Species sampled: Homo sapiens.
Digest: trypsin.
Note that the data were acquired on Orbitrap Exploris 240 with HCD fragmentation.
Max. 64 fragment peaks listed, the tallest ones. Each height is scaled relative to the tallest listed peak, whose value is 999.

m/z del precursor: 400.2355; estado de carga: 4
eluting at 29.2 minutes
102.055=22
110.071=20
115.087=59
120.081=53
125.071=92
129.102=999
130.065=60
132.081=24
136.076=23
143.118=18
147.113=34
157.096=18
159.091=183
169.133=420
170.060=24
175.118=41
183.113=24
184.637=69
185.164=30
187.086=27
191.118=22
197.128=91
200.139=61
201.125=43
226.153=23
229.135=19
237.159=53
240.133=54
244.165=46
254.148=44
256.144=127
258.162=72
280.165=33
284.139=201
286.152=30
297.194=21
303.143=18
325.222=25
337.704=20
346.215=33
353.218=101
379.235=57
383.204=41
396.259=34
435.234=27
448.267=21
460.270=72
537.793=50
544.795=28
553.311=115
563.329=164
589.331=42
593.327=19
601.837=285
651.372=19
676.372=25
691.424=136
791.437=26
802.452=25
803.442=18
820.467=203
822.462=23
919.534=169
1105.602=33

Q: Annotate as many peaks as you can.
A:
- 102.055: immonium E
- 129.102: y1-H2O
- 136.076: immonium Y
- 147.113: y1
- 159.091: immonium W
- 183.113: b2-NH3
- 200.139: b2
- 226.153: y2-H2O
- 244.165: y2
- 280.165: b3-NH3
- 297.194: b3
- 325.222: internal-KPV
- 337.704: y5-NH3++
- 346.215: y5++
- 379.235: b4-NH3
- 383.204: internal-VPW
- 396.259: b4
- 448.267: internal-KYR
- 460.270: y7++
- 544.795: y8-NH3++
- 553.311: y8++
- 563.329: y4
- 593.327: y9-NH3++
- 601.837: y9++
- 651.372: y10++
- 691.424: y5
- 802.452: y6-H2O
- 803.442: y6-NH3
- 820.467: y6
- 919.534: y7

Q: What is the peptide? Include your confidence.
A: AKPVPWVEKYRPK (99%)